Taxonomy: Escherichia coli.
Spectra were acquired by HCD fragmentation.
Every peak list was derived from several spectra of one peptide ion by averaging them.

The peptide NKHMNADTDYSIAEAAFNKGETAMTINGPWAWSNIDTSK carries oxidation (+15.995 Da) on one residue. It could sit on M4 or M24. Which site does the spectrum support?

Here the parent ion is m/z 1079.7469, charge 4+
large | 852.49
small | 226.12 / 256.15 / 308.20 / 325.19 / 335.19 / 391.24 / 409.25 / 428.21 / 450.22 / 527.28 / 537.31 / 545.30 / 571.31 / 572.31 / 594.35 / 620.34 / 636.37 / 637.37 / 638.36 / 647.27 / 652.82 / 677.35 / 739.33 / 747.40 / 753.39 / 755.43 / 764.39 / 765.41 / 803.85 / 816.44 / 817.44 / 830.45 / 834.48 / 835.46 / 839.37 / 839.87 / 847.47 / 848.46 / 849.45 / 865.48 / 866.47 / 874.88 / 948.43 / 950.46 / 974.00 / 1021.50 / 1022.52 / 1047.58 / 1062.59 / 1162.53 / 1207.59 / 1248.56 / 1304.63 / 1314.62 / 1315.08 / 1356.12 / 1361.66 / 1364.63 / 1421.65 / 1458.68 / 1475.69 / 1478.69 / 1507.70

Take b13^2 at 739.33, b14^2 at 803.85 and b23^2 at 1248.56: this evidence fits M4 and not M24. NKHM(ox)NADTDYSIAEAAFNKGETAMTINGPWAWSNIDTSK, with M4 as the site.

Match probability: 0.99
Ions assigned: 335.19 -> y3, 450.22 -> y4, 677.35 -> y6, 764.39 -> y7, 950.46 -> y8, 1021.50 -> y9, 1207.59 -> y10, 1304.63 -> y11, 652.82 -> y11^2, 1361.66 -> y12, 1475.69 -> y13, 647.27 -> b11^2, 739.33 -> b13^2, 803.85 -> b14^2, 839.37 -> b15^2, 874.88 -> b16^2, 948.43 -> b17^2, 1162.53 -> b21^2, 1248.56 -> b23^2, 1364.63 -> b25^2, 545.30 -> y5-18, 1458.68 -> y13-17, 226.12 -> b2-17, 1356.12 -> b25-17^2, 839.87 -> b15^2 isotope, 1022.52 -> y9 isotope